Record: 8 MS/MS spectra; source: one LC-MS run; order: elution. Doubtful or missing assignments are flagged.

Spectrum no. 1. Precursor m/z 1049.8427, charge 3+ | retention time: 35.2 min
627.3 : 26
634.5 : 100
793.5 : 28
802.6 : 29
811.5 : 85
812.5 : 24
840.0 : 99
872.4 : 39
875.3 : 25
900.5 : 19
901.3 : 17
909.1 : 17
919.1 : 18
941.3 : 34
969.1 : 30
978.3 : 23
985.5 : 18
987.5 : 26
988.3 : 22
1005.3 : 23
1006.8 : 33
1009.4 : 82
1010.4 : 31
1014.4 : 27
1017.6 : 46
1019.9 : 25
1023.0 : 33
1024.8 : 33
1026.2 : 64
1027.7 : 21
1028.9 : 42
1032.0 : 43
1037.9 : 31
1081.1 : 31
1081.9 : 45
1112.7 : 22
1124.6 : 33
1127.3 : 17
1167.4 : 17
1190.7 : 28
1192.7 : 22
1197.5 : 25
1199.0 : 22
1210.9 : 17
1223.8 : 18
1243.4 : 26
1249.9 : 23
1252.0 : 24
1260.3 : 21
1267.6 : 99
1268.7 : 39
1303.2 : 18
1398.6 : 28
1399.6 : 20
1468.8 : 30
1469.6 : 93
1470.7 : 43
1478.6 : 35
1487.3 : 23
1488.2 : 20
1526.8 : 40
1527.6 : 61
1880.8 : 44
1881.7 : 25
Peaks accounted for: 627.3 [y6], 872.4 [y9 +GST], 1267.6 [y13], 634.5 [y13^2], 811.5 [y17^2], 840.0 [y18^2 +G], 875.3 [y19^2 +A], 919.1 [y20^2 +S], 1081.1 [y24^2], 1124.6 [y25^2 +S], 1260.3 [y28^2 +P(ox)GT], 900.5 [b8], 987.5 [b9 +S], 1398.6 [b14], 1469.6 [b15 +A], 1526.8 [b16 +G], 1880.8 [b20], 941.3 [b20^2], 1026.2 [b22^2 +P(ox)G], 1167.4 [b25^2 +PQG], 1210.9 [b26^2 +S], 1487.3 [b32^2], 1268.7 [y13 isotope], 1399.6 [b14 isotope], 1470.7 [b15 isotope], 1881.7 [b20 isotope]
Proposed sequence: (tmt)-GPTGSP(ox)GTSGPP(ox)GSAGPP(ox)GSP(ox)GPQGSTGPQGIR (confidence 0.30) or anything else (confidence 0.70)
Measured neutral mass: 3146.506 Da

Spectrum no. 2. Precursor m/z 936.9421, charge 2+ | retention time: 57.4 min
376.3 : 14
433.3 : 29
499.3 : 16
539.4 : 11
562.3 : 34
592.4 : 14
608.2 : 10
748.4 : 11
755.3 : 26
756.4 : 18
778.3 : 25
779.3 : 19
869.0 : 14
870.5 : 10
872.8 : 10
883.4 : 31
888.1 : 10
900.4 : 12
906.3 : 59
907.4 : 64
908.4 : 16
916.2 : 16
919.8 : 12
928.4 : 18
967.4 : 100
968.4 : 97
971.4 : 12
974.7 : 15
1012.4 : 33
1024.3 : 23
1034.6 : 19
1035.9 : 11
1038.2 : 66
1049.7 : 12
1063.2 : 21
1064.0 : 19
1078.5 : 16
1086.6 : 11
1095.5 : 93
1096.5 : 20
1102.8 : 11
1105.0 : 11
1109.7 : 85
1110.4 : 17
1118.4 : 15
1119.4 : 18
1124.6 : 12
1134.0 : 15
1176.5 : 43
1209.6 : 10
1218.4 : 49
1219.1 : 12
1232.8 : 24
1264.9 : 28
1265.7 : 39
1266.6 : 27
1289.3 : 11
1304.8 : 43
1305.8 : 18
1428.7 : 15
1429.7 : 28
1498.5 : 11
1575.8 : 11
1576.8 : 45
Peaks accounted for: 376.3 [y1 +K(tmt)], 539.4 [y2 +Y], 755.3 [y4 +SE], 870.5 [y5 +D], 967.4 [y6 +P], 1095.5 [y7 +Q], 1265.7 [y9 +GL], 1428.7 [y10 +Y], 1575.8 [y11 +F], 608.2 [b4], 778.3 [b6 +GL], 906.3 [b7 +Q], 1118.4 [b9 +PD], 1078.5 [y7-17], 1096.5 [y7 isotope], 1266.6 [y9 isotope]
Proposed sequence: HC(cam)FYGLQPDSEYK(tmt) (confidence 0.99)
Monoisotopic mass: 1871.8715 Da
Matched intensity: 29%
Bond coverage: 9 of 12
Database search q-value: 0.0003
Taxon: Homo sapiens
Measured neutral mass: 1871.870 Da

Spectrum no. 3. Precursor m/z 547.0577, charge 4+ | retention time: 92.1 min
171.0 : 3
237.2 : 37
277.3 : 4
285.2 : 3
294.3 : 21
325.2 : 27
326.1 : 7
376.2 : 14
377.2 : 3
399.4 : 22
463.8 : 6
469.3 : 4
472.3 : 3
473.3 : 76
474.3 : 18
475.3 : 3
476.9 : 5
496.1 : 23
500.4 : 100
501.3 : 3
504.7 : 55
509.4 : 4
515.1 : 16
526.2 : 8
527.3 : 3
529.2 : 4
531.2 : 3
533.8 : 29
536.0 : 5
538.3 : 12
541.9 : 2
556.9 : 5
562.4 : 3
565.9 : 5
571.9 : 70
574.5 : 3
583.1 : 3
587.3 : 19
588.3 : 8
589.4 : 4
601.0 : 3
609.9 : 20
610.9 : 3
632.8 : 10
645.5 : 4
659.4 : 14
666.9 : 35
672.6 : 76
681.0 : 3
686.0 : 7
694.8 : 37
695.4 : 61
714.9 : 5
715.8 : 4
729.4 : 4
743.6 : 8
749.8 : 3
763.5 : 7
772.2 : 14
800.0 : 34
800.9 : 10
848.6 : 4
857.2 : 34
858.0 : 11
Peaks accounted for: 376.2 [y1 +K(tmt)], 473.3 [y2 +P], 237.2 [y2^2], 587.3 [y3 +N], 294.3 [y3^2], 399.4 [y5^2 +PL], 672.6 [y16^3], 171.0 [b2 +VA], 526.2 [b5 +PEE], 659.4 [b12^2], 694.8 [b13^2 +A], 743.6 [b14^2 +P], 800.0 [b15^2 +L], 857.2 [b16^2 +N], 377.2 [y1 isotope], 474.3 [y2 isotope], 527.3 [b5 isotope], 588.3 [y3 isotope]
Proposed sequence: VAPEEHPTLLTEAPLNPK(tmt) (confidence 0.90)
Monoisotopic mass: 2184.1993 Da
Matched intensity: 41%
Bond coverage: 8 of 17
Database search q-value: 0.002
Measured neutral mass: 2184.202 Da

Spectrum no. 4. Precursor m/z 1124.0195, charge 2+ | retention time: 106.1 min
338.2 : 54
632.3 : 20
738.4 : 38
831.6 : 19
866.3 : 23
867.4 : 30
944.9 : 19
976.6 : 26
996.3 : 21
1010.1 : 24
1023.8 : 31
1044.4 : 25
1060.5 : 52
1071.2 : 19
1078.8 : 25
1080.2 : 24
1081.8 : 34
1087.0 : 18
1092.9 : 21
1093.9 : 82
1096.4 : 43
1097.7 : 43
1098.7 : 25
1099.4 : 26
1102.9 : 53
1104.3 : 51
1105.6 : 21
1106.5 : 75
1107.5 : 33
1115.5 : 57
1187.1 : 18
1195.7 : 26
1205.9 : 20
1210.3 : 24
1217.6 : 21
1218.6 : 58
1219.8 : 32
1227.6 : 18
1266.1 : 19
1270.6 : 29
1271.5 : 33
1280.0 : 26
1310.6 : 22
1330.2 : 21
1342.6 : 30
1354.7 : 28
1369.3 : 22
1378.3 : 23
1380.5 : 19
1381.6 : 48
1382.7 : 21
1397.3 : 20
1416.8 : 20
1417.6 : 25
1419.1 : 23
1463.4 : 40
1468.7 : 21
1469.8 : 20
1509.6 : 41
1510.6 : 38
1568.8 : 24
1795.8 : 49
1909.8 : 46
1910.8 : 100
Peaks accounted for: 338.2 [y2 +YR], 738.4 [y6], 867.4 [y7 +E], 1381.6 [y12], 1468.7 [y13 +S], 632.3 [b4], 866.3 [b6 +FS], 1380.5 [b11], 1509.6 [b12 +E], 1909.8 [b16], 1382.7 [y12 isotope], 1469.8 [y13 isotope], 1510.6 [b12 isotope]
Proposed sequence: (tmt)-SSNNFSPSC(cam)VAEGLDDYR (confidence 0.75) or anything else (confidence 0.25)
Measured neutral mass: 2246.024 Da

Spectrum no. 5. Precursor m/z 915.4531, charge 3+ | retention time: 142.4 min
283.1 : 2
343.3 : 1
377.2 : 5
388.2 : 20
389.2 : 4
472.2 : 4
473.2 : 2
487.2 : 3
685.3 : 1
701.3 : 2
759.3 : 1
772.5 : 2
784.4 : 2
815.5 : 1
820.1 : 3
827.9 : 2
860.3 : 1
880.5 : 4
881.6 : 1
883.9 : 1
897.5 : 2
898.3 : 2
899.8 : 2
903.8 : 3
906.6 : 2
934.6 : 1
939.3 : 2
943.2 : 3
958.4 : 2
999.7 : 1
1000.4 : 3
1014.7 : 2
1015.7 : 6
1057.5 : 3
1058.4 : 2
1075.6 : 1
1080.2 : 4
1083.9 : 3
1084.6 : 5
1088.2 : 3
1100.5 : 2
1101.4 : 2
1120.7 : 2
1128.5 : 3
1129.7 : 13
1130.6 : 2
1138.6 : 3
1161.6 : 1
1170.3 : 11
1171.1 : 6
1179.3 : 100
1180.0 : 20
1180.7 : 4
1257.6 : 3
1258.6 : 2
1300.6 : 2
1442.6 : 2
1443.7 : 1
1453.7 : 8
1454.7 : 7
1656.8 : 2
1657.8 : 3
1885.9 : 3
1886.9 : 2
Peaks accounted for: 388.2 [y4], 487.2 [y5 +V], 860.3 [y8 +NC(cam)V], 343.3 [b1 +(tmt)-I], 472.2 [b2 +E], 958.4 [b7], 1057.5 [b8 +V], 1128.5 [b9 +A], 1257.6 [b10 +E], 1442.6 [b12 +GQ], 1656.8 [b14 +TL], 943.2 [b16^2 +DL], 1080.2 [b18^2 +NC(cam)], 1129.7 [b19^2 +V], 1179.3 [b20^2 +V], 820.1 [b14-18^2], 1120.7 [b19-18^2], 1170.3 [b20-18^2], 389.2 [y4 isotope], 1058.4 [b8 isotope], 1258.6 [b10 isotope], 1443.7 [b12 isotope]
Proposed sequence: (tmt)-IEPSSSQVAEGQTLDLNC(cam)VVPGQS (confidence 0.90)
Monoisotopic mass: 2743.3537 Da
Matched intensity: 59%
Bond coverage: 12 of 23
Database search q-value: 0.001
Taxon: Homo sapiens
Measured neutral mass: 2743.337 Da
Peptide ends: one end was not made by the enzyme

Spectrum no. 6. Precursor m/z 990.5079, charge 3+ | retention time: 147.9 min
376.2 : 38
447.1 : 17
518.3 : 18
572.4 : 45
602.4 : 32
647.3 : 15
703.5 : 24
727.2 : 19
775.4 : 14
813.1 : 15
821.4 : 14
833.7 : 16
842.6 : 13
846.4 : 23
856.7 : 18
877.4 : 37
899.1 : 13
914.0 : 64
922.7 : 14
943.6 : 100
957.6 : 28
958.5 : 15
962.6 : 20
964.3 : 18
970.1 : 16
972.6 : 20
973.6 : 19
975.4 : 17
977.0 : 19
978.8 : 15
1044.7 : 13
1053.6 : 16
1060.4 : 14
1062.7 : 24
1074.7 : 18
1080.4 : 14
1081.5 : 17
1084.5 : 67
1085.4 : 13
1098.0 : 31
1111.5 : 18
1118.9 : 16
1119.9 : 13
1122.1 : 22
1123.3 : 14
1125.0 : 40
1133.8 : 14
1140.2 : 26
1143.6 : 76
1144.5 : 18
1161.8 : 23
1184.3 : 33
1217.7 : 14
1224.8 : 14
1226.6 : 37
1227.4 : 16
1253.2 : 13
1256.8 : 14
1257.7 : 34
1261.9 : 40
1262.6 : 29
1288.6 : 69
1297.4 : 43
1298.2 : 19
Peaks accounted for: 376.2 [y1 +K(tmt)], 518.3 [y3 +AA], 647.3 [y4 +E], 775.4 [y5 +Q], 846.4 [y6 +A], 1143.6 [y9 +PSL], 572.4 [y9^2], 1257.7 [y10 +N], 943.6 [y16^2], 1122.1 [y19^2 +PLF], 727.2 [b6], 1084.5 [b9 +PLF], 914.0 [b16^2], 962.6 [b17^2 +P], 1062.7 [b19^2 +SL], 1098.0 [b20^2 +A], 1226.6 [b22^2 +QE], 1261.9 [b23^2 +A], 1297.4 [b24^2 +A], 842.6 [y14-18^2], 1053.6 [b19-18^2], 1217.7 [b22-18^2], 1253.2 [b23-18^2], 1288.6 [b24-18^2], 1085.4 [b9 isotope], 1144.5 [y9 isotope]
Proposed sequence: HDPTFEPLFPSETTLNPSLAQEAAK(tmt) (confidence 0.90)
Monoisotopic mass: 2968.5021 Da
Matched intensity: 55%
Bond coverage: 11 of 24
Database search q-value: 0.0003
Taxon: Homo sapiens
Measured neutral mass: 2968.502 Da

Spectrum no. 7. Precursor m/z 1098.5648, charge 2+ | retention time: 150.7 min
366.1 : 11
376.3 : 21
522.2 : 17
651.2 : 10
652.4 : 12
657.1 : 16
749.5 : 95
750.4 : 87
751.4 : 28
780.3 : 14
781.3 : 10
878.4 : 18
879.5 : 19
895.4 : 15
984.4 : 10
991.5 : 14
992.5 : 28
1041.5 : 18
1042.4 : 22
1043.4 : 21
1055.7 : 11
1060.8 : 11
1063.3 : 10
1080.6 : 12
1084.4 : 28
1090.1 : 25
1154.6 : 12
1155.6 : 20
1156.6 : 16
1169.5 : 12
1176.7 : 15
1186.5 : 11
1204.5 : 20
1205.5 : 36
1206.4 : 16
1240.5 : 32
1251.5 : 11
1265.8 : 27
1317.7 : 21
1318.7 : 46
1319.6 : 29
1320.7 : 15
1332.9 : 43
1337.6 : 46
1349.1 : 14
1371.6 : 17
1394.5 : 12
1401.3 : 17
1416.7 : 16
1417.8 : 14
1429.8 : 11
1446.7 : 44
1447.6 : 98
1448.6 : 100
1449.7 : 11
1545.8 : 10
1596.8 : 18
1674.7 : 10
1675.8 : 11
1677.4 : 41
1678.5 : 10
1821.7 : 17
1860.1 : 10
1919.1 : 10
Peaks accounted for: 376.3 [y1 +K(tmt)], 652.4 [y3 +YL], 749.5 [y4 +P], 991.5 [y6 +LE], 1154.6 [y7 +Y], 1416.7 [y9 +N(deam)F], 1545.8 [y10 +E], 1674.7 [y11 +E], 522.2 [b2 +(tmt)-YE], 651.2 [b3 +E], 780.3 [b4 +E], 895.4 [b5 +N(deam)], 1042.4 [b6 +F], 1205.5 [b7 +Y], 1318.7 [b8 +L], 1447.6 [b9 +E], 878.4 [b5-17], 1206.4 [b7 isotope], 1319.6 [b8 isotope], 1417.8 [y9 isotope], 1448.6 [b9 isotope], 1675.8 [y11 isotope]
Proposed sequence: (tmt)-YEEEN(deam)FYLEPYLK(tmt) (confidence 0.98)
Monoisotopic mass: 2195.1080 Da
Matched intensity: 42%
Bond coverage: 10 of 12
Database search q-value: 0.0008
Taxon: Homo sapiens
Measured neutral mass: 2195.115 Da

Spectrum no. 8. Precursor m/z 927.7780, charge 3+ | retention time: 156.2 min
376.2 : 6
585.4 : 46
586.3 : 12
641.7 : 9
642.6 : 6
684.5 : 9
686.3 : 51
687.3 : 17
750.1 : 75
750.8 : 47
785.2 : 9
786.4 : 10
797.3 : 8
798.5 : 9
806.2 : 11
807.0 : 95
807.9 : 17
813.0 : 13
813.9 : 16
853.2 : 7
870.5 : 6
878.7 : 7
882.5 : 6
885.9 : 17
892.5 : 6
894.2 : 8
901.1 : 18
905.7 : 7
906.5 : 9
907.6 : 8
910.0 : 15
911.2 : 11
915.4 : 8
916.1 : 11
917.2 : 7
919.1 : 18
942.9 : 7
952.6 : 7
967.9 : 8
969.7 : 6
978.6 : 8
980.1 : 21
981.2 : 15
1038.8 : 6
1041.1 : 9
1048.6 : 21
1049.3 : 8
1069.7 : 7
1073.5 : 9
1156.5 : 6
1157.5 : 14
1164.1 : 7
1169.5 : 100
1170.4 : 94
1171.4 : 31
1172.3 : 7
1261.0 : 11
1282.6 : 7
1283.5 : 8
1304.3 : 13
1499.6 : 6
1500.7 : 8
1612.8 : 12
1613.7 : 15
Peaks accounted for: 785.2 [y6], 1169.5 [y10], 585.4 [y10^2], 1282.6 [y11 +I], 641.7 [y11^2], 813.0 [y14^2 +PNM], 870.5 [y15^2 +D], 1048.6 [y19^2], 686.3 [b4], 1157.5 [b9], 1499.6 [b12 +PNM], 750.1 [b12^2], 1612.8 [b13 +I], 807.0 [b13^2], 1304.3 [b22^2], 882.5 [y7-18], 1164.1 [b20-18^2], 687.3 [b4 isotope]
Proposed sequence: (tmt)-TLEIPGN(deam)SDPNMIPDGDFNSYVR (confidence 0.70) or (tmt)-TLEIPGNSDPN(deam)MIPDGDFNSYVR (confidence 0.05) or anything else (confidence 0.25)
The peaks do not settle the modification site.
Measured neutral mass: 2780.312 Da

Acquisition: The material is from Homo sapiens. Peptides were produced with trypsin as the protease. Run on Orbitrap Fusion, fragmented with CID. Fragment masses are of low resolution, good to about 0.5 m/z.